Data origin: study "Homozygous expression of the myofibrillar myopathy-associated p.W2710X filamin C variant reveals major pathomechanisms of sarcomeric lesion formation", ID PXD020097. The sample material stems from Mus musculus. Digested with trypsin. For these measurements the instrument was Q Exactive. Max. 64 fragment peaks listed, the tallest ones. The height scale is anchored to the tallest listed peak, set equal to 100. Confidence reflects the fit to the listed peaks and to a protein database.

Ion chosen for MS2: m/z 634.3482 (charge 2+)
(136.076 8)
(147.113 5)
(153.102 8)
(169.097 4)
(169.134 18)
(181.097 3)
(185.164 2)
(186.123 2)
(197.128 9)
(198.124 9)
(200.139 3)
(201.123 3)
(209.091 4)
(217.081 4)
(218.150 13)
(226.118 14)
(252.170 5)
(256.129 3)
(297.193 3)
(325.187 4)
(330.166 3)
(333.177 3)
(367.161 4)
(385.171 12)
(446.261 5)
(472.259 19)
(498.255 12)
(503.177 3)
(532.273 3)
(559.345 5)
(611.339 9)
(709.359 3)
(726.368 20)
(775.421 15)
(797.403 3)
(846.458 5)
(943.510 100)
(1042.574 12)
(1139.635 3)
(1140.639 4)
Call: [+57.0215]-APVPASELLDAK - 85%; alternatively other - 15%
Formula: C56H94N14O19 | Precursor error: -0.1 ppm | Bond coverage: 10 of 11 | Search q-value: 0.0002 | Protein: Plectin (Plec, Q9QXS1) | Residues: 3454-3465 | Precursor neutral mass: 1266.682 Da | Order not fixed by the main ion series: S6-E7
Peak labels:
- y1, 147.113
- y2, 218.150
- y3, 333.177
- y4, 446.261
- y5, 559.345
- y7, 775.421
- y8, 846.458
- y9, 943.510
- y9^2, 472.259
- y10, 1042.574
- y11, 1139.635
- b2, 226.118
- b3, 325.187
- y2-18, 200.139
- y2-17, 201.123
- a2, 198.124
- a3, 297.193
- PA internal, 169.097
- PV-28 internal, 169.134
- PV internal, 197.128
- SE internal, 217.081
- PAS internal, 256.129
- SEL internal, 330.166
- PASE internal, 385.171
- PASEL internal, 498.255
- PASELL internal, 611.339
- y11 isotope, 1140.639